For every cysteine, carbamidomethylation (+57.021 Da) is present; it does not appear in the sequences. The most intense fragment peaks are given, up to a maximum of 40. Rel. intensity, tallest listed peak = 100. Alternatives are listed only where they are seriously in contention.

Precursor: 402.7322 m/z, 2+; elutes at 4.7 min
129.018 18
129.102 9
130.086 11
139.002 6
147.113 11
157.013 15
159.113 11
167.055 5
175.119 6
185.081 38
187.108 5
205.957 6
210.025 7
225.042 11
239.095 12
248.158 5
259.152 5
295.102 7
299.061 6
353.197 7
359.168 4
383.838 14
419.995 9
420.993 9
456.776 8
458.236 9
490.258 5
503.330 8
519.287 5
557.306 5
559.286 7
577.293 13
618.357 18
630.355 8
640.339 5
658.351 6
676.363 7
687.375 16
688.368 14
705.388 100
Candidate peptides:
1. VSDRVTK: very high
Mods: none; Chemical formula: C33H61N11O12; Precursor mass error: -0.3 ppm; Cleavages seen: 6 of 6; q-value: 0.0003; From protein: Albumin (ALB, P02768); Order not shown by the fragments: none
Ions assigned: 705.388 [y6], 618.357 [y5], 687.375 [y6-H2O], 688.368 [y6-NH3], 147.113 [y1], 130.086 [y1-NH3], 159.113 [a2], 129.102 [y1-H2O], 458.236 [b4], 503.330 [y4], 630.355 [a6], 353.197 [y6²⁺], 658.351 [b6], 187.108 [b2], 557.306 [b5], 248.158 [y2], 640.339 [b6-H2O], 359.168 [internal SDR]

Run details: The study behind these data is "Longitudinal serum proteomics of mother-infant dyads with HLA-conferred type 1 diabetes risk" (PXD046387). Biological source: Homo sapiens. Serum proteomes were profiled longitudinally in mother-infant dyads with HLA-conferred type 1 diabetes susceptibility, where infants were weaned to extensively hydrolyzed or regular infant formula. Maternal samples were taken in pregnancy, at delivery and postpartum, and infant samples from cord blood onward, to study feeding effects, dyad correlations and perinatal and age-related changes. Experimental condition: material: serum; clinical group: HLA-conferred type 1 diabetes risk; time: time of delivery. The peptides result from digestion with trypsin. Fragmentation by HCD; spectra measured on Q Exactive HF.